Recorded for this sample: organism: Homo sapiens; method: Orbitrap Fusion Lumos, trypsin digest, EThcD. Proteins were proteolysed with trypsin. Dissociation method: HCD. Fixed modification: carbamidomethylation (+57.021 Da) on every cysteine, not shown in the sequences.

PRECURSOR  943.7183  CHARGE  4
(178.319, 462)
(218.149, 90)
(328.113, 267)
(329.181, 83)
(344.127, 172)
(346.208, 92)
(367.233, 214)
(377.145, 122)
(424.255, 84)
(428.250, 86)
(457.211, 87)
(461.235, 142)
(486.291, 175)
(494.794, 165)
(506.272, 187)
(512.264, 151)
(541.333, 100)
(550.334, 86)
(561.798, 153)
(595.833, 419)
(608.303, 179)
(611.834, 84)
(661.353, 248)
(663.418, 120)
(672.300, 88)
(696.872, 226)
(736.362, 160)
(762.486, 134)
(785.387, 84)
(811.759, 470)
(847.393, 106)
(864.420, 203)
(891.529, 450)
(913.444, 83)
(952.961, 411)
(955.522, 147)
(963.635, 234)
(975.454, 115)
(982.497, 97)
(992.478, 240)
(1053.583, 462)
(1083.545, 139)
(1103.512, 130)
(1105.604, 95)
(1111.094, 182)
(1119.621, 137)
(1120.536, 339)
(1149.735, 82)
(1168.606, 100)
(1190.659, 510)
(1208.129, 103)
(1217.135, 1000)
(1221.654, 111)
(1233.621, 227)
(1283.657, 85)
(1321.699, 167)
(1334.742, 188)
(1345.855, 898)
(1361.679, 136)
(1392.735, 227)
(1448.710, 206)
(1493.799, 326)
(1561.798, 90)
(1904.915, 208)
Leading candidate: LSLVHIVEPMAMAFGGDVPMDLSQLQQQQFDQAK
Posterior probability: 99%
Calculated monoisotopic mass: 3770.8470 Da | Precursor mass error: -0.8 ppm | Share of listed intensity explained: 49% | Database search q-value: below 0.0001 | Order not shown by the fragments: L1-H5, F14-V18, P19-D21, A33-K34
What each peak is:
b11 1190.659
b8 891.529
b11^2 595.833
y16^2 952.961
y9 1120.536
b12^2 661.353
y8 992.478
y10 1233.621
b13 1392.735
b13^2 696.872
y16 1904.915
y12 1448.710
y7 864.420
y5 608.303
int PMD 344.127
b12 1321.699
b9^2 494.794
y6 736.362
y4 461.235
b10 1119.621
y11 1361.679
b7 762.486
y9-NH3 1103.512
int FGGD 377.145
b6 663.418
y8-NH3 975.454
y7-NH3 847.393
y3 346.208
y13 1561.798
y2 218.149
int PMDLSQ 672.300
int VEPM 457.211
b5 550.334
y3-NH3 329.181